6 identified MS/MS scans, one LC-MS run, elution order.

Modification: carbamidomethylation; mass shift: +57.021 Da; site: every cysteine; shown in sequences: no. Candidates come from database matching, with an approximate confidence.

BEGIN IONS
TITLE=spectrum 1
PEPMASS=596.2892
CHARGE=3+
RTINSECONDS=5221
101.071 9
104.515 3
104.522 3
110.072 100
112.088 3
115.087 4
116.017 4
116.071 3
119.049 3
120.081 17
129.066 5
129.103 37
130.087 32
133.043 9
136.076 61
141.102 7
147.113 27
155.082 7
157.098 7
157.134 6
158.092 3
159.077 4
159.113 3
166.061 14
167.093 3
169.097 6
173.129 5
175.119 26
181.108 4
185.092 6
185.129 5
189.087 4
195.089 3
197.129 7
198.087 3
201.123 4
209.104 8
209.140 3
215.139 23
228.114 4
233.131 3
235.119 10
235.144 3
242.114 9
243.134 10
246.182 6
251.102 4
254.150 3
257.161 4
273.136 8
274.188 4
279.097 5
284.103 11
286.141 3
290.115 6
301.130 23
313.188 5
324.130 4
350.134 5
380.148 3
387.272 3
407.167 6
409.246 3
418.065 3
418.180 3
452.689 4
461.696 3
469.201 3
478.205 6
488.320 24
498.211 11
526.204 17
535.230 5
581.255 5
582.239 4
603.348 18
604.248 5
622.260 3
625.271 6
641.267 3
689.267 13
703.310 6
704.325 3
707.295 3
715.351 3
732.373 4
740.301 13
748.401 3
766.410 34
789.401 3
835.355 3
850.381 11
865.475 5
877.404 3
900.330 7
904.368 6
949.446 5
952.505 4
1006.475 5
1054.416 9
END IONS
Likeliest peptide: YHPHGDQSVYDTIVR
How sure: high, 99%
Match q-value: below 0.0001
Taxon: Bordetella bronchiseptica
Interpreted peaks:
110.07	Imm-H
136.08	Imm-Y
766.41	y6
175.12	y1
488.32	y4
215.14	TI internal
301.13	b2
603.35	y5
235.12	HP internal
101.07	Imm-Q
273.14	a2
197.13	TI-H2O internal
407.17	PHGD internal
904.37	b8-H2O
865.48	y7
535.23	PHGDQ internal
279.10	YD internal
952.51	y8
274.19	y2
251.10	YD-CO internal
452.69	b8-H2O^2
257.16	y2-NH3
195.09	HG internal
158.09	y1-NH3
167.09	HG-CO internal
641.27	b11-H2O^2
112.09	Imm-R-NH3
380.15	YDT internal
707.30	b6
622.26	PHGDQS internal
387.27	y3
461.70	b8^2
835.36	b7
748.40	y6-H2O
418.18	b7^2

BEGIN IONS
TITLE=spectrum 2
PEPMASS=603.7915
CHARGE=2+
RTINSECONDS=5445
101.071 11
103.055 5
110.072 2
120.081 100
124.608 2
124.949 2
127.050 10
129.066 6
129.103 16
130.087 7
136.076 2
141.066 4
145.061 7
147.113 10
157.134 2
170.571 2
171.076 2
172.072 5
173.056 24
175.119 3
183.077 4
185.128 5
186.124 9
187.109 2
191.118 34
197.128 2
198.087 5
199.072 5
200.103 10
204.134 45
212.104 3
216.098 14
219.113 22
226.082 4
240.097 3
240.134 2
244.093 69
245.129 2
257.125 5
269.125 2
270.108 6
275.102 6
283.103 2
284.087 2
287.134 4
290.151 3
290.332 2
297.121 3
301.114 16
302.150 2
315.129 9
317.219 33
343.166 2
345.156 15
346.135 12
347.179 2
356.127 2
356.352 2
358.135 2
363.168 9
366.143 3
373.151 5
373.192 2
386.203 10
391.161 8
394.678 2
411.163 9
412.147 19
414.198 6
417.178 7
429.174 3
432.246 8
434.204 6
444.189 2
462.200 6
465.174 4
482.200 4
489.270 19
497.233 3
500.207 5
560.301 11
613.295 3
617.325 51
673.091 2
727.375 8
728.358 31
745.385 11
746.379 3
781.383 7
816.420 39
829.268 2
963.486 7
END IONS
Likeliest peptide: GDAFAQGAGDIGK
How sure: high, 99%
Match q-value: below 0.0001
Taxon: Bordetella bronchiseptica
Interpreted peaks:
120.08	Imm-F
244.09	b3
617.33	y7
204.13	y2
816.42	y9
191.12	AF-CO internal
317.22	y3
728.36	y8-NH3
173.06	b2
219.11	AF internal
489.27	y5
301.11	GAGD internal
129.10	y1-H2O
216.10	a3
101.07	Imm-Q
745.39	y8
560.30	y6
200.10	AQ internal
147.11	y1
363.17	a4
186.12	y2-H2O
432.25	y4
727.38	y8-H2O
391.16	b4
963.49	y10
130.09	y1-NH3
145.06	a2
129.07	GA internal
462.20	b5
434.20	a5
373.15	b4-H2O
257.13	AQG internal
226.08	b3-H2O
290.15	AFA internal
444.19	b5-H2O
373.19	y8^2
187.11	y2-NH3

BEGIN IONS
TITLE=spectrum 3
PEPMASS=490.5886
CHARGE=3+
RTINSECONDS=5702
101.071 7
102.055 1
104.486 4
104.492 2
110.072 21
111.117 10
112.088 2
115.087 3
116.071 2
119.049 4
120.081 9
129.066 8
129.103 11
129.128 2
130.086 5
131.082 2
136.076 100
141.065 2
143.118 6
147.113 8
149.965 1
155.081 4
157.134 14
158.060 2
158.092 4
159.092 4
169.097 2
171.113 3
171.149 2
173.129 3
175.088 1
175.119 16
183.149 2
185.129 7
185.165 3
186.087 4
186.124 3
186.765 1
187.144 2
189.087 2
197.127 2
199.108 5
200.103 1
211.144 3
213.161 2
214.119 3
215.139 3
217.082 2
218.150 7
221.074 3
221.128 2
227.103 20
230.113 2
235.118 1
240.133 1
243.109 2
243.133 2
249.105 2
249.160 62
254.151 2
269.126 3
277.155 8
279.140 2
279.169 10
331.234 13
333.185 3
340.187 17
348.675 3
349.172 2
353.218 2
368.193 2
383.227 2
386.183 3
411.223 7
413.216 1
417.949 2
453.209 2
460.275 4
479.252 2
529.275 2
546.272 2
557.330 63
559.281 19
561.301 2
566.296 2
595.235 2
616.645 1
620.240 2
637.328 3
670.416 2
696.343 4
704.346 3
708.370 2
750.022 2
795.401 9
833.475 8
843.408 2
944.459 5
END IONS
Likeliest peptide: AGANVITFHPEASR
How sure: high, 99%
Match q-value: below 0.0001
Taxon: Bordetella bronchiseptica
Interpreted peaks:
110.07	Imm-H
559.28	y5
175.12	y1
120.08	Imm-F
129.07	b2
101.07	a2
944.46	y8
158.09	y1-NH3
696.34	y6
348.68	y6^2
333.19	y3
529.28	y9^2
112.09	Imm-R-NH3
843.41	y7
200.10	b3
102.06	Imm-E
413.22	b5

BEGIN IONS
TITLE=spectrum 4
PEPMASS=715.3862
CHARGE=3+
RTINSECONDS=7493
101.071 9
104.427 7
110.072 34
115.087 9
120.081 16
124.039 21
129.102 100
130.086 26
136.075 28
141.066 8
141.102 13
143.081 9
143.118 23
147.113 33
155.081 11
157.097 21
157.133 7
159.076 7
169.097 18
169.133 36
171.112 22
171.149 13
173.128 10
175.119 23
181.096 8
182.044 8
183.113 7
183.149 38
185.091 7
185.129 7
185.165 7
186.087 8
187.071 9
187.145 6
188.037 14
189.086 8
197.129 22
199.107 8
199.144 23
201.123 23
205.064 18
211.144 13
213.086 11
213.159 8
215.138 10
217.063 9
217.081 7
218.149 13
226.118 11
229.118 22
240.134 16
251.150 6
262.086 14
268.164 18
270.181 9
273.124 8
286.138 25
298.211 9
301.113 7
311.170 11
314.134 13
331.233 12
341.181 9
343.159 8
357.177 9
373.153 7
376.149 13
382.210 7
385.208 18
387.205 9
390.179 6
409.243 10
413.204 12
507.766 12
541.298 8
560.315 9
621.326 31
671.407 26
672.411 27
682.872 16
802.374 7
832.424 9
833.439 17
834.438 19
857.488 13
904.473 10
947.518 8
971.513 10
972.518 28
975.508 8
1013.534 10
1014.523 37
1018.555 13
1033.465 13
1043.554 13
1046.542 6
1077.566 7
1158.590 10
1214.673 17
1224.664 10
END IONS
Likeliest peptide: M(ox)NKPSEVKPVALNVPDYVK
How sure: high, 99%
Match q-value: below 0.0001
Taxon: Bordetella bronchiseptica
Interpreted peaks:
129.10	y1-H2O
147.11	y1
621.33	y5
136.08	Imm-Y
130.09	y1-NH3
834.44	y7
1214.67	y11
262.09	b2
1018.56	y9
409.24	y3
947.52	y8
802.37	b7
373.15	b3-NH3
390.18	b3

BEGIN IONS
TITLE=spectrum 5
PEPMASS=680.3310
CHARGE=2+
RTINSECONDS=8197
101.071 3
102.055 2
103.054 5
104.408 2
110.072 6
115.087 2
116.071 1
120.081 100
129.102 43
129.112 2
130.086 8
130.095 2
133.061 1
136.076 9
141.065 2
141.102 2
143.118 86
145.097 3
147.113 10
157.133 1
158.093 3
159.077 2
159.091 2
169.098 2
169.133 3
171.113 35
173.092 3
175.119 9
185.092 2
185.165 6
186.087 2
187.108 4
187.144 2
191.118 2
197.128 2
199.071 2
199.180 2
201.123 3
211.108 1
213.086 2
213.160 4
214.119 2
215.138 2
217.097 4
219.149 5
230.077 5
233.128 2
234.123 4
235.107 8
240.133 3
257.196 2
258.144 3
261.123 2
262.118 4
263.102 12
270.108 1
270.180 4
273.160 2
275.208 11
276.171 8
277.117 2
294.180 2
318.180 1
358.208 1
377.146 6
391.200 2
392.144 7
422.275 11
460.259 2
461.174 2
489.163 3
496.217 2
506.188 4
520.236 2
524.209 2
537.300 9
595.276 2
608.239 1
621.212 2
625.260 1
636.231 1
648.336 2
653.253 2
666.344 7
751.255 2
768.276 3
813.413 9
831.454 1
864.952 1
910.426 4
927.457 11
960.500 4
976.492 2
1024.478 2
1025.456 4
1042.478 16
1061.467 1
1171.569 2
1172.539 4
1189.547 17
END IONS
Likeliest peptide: AVFDNFEDFKK
How sure: high, 99%
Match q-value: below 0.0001
Taxon: Bordetella bronchiseptica
Interpreted peaks:
120.08	Imm-F
143.12	a2
129.10	y1-H2O
171.11	b2
1189.55	y9
1042.48	y8
263.10	FD internal
275.21	y2
422.28	y3
927.46	y7
147.11	y1
537.30	y4
813.41	y6
276.17	FK internal
130.09	y1-NH3
235.11	FD-CO internal
392.14	FED internal
666.34	y5
377.15	FDN internal
230.08	DN internal
506.19	DNFE internal
910.43	y7-NH3
262.12	NF internal
234.12	NF-CO internal
1025.46	y8-NH3
1172.54	y9-NH3
257.20	y2-H2O
595.28	y9^2
524.21	FDNF internal
648.34	y5-H2O
277.12	FE internal
102.06	Imm-E
1024.48	y8-H2O
520.24	EDFK internal
318.18	b3

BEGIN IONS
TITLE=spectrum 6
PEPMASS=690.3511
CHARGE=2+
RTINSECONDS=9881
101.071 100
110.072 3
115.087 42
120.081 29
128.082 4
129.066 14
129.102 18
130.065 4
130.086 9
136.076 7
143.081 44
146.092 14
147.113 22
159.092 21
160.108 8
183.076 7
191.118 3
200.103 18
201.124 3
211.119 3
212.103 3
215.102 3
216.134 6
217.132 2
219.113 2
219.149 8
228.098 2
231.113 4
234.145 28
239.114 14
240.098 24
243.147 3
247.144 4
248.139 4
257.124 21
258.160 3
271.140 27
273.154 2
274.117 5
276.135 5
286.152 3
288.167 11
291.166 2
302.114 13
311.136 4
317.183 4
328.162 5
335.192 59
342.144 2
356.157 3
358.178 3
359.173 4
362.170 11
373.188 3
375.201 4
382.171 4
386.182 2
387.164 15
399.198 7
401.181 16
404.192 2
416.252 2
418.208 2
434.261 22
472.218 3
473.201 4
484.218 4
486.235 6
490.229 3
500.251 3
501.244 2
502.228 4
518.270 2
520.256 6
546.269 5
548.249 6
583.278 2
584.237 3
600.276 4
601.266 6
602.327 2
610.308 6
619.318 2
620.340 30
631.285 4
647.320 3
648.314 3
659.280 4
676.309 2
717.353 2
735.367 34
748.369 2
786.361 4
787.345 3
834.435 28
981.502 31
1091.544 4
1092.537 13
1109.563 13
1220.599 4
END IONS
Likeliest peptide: AAQQFVDWVTSK
How sure: high, 99%
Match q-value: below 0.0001
Taxon: Bordetella bronchiseptica
Interpreted peaks:
101.07	Imm-Q
335.19	y3
143.08	b2
115.09	a2
735.37	y6
981.50	y8
620.34	y5
120.08	Imm-F
834.44	y7
234.15	y2
271.14	b3
147.11	y1
434.26	y4
257.12	QQ internal
159.09	Imm-W
129.10	y1-H2O
200.10	AQ internal
401.18	VDW internal
302.11	DW internal
1109.56	y9
1092.54	y9-NH3
362.17	FVD internal
130.09	y1-NH3
219.15	FV-CO internal
399.20	b4
610.31	y10-H2O^2
548.25	FVDW internal
216.13	y2-H2O
328.16	AQQ internal
546.27	b5
274.12	DW-CO internal
276.14	QF internal
248.14	QF-CO internal
382.17	b4-NH3
247.14	FV internal
317.18	y3-H2O
1220.60	y10-NH3
375.20	QFV internal
1091.54	y9-H2O
502.23	DWVT internal
243.15	a3
500.25	VDWV internal
201.12	VT internal
286.15	WV internal
258.16	WV-CO internal
215.10	VD internal
490.23	QFVD internal
619.32	y10^2
416.25	y4-H2O
602.33	y5-H2O
404.19	QQF internal
717.35	y6-H2O
518.27	a5

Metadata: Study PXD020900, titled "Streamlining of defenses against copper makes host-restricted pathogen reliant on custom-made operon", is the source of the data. Sampled organism(s): Bordetella bronchiseptica. Recorded for this sample: material: cells; medium: Stainer-Scholte medium. Protease: trypsin. The instrument in this experiment was Q Exactive.